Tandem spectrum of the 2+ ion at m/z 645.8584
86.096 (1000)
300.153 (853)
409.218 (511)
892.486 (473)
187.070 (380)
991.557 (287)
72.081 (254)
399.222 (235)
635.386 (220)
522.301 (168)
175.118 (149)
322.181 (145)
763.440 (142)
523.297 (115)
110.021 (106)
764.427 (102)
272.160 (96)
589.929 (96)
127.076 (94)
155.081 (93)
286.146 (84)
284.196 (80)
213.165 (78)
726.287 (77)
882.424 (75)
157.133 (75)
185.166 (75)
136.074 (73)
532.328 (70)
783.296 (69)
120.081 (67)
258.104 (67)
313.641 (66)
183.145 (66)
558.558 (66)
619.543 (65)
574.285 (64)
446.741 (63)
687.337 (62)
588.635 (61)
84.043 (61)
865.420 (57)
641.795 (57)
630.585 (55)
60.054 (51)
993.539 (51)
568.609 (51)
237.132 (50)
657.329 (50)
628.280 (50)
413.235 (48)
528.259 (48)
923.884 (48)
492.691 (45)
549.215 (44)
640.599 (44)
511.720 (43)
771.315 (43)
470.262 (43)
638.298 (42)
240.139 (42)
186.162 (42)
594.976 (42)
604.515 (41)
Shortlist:
1. DALVEQILSFR, confident, 99%
Modifications: none | Molecular formula: C58H95N15O18 | Calculated monoisotopic mass: 1289.6980 Da | Share of listed intensity explained: 66% | Bond coverage: 9 of 10 | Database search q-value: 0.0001 | Taxon: Haloferax mediterranei | Measured neutral mass: 1289.702 Da
Fragment annotation:
ion	m/z
y(1)	175.118
y(2)	322.181
y(3)	409.218
y(4)	522.301
y(5)	635.386
y(6)	763.440
y(7)	892.486
y(7)^2+	446.741
y(8)	991.557
b(2)	187.070
b(3)	300.153
b(4)	399.222
b(5)	528.259
a(3)	272.160
int. ALV	284.196
int. ALVE	413.235
int. LVEQ	470.262
imm. V	72.081
imm. E-H2O	84.043
imm. L/I	86.096
imm. F	120.081

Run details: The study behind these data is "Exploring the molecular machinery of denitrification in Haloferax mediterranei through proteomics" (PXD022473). Biological source: Haloferax mediterranei ATCC 33500. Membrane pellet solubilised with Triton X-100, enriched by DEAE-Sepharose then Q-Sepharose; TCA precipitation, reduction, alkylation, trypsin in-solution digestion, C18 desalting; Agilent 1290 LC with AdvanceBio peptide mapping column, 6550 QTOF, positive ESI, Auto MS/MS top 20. Conditions of this sample: strain: R-4 (ATCC 33500); material: membrane fraction (detergent micelles); genotype: wild type; treatment: anaerobic with 50 mM nitrate (denitrifying); time: 6 days anaerobic incubation; medium: 20% salt water with 0.5% yeast extract; extract: Triton X-100 solubilised membrane proteins; method: reversed-phase peptide LC, positive ESI QTOF, Auto MS/MS. Cleavage enzyme: trypsin. Dissociation method: CID.